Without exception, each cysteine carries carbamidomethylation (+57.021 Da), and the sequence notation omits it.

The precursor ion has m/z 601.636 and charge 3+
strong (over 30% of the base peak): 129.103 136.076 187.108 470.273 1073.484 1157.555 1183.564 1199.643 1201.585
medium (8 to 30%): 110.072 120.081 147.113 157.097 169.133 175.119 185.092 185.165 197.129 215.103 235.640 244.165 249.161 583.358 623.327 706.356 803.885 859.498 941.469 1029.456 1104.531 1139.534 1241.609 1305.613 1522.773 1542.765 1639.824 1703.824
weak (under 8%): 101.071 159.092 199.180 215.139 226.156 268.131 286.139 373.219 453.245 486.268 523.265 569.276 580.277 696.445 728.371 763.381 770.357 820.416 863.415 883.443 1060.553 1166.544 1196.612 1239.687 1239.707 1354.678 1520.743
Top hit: VPSTLM(ox)QFLM(ox)HNQPK
Assignment confidence: good
Modified residues: oxidation on M6 and oxidation on M10; Explained intensity: 25%; Cleavages seen: 9 of 14; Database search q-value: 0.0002; Protein match: fructose-bisphosphatase (Tb09.211.0540, Q38EA4); Residues: 7-21; Organism: Trypanosoma brucei; Order taken from the database: S3-L5, M6-F8, N12-Q13
Annotation:
y_1 147.113
y_2 244.165
y_4 486.268
y_5 623.327
y_6 770.357
y_7 883.443
y_10 1305.613
y_13^2+ 803.885
y_14 1703.824
b_2 197.129
y_1-H2O 129.103
y_2-H2O 226.156
y_10-CH4SO 1241.609
y_13-CH4SO 1542.765
y_14-CH4SO 1639.824
a_2 169.133
immonium Q 101.071
immonium H 110.072
immonium F 120.081

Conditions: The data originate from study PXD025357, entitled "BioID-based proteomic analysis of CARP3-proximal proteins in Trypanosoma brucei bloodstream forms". Taxonomy: Trypanosoma brucei. Cleavage enzyme: trypsin. MS/MS acquired on Q Exactive. The software merged each recognised isotope cluster into one peak at charge 1.